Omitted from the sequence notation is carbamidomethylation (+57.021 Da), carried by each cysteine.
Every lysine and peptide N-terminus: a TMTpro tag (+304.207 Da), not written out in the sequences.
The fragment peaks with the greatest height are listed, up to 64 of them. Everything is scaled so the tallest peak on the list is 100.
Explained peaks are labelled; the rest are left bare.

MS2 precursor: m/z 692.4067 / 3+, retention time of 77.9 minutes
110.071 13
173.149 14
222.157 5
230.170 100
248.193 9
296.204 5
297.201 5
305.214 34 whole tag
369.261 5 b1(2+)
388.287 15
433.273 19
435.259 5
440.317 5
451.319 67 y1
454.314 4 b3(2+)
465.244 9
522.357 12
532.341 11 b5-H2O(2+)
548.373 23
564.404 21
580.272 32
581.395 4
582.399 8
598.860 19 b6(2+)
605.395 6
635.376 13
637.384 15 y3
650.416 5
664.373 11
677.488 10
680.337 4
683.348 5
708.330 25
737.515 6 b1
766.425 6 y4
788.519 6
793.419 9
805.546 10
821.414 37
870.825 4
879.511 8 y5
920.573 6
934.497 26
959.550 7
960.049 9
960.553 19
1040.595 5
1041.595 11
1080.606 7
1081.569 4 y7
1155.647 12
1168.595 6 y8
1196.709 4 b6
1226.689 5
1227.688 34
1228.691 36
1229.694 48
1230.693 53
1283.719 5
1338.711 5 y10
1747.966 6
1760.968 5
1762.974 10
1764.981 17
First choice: KGLSSDLEGEK
Probability: 90%
Also possible: nothing close
Modified residues: only the fixed ones
Calculated monoisotopic mass: 2074.2092 Da
Mass error: -5.2 ppm
Cleavages seen: 7 of 10
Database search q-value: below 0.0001
Source protein: A-kinase anchor protein 12 (AKAP12, Q02952)
Protein positions: 1494-1504
Species: Homo sapiens
Order not fixed by the main ion series: G2-L3, S5-D6, G9-E10

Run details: Biological source: Homo sapiens. The protease used was trypsin. Acquisition details: instrument Orbitrap Exploris 480, fragmentation HCD.